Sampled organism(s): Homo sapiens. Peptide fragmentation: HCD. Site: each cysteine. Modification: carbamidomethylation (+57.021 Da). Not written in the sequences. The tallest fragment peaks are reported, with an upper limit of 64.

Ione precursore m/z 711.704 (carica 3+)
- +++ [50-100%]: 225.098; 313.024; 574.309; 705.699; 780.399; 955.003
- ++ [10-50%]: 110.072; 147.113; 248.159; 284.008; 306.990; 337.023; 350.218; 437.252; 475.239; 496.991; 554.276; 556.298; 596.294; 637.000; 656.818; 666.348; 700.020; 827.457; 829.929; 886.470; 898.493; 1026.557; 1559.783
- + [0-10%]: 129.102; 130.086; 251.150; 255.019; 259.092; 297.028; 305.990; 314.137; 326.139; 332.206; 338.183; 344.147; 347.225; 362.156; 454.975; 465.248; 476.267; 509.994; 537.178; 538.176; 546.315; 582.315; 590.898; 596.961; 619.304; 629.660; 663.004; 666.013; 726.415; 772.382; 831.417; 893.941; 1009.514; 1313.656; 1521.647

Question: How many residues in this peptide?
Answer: Residue count: 19.

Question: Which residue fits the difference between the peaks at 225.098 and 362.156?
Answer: The step is 137.058; histidine (H) has residue mass 137.059 and matches it.

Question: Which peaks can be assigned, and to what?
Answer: 705.699 = precursor-H2O(3+), 225.098 = b2, 780.399 = y14(2+), 574.309 = b5, 955.003 = y17(2+), 110.072 = imm. H, 1026.557 = y9, 886.470 = y16(2+), 1559.783 = y14, 475.239 = b4, 248.159 = y2, 637.000 = y17(3+), 829.929 = y15(2+), 350.218 = internal-HLV, 898.493 = y8, 827.457 = y7, 437.252 = internal-SHLV, 554.276 = b10(2+), 556.298 = b5-H2O, 147.113 = y1, 347.225 = y3, 893.941 = b16(2+), 251.150 = internal-HL, 666.013 = y18(3+), 1009.514 = y9-NH3, 582.315 = y10(2+), 726.415 = y6, 546.315 = a5, 129.102 = y1-H2O, 476.267 = y4, 338.183 = internal-SHL, 362.156 = b3, 344.147 = b3-H2O, 130.086 = y1-NH3

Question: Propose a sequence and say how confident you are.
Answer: HSHLVPQNGHQATHLEVTK
ID confidence: 99%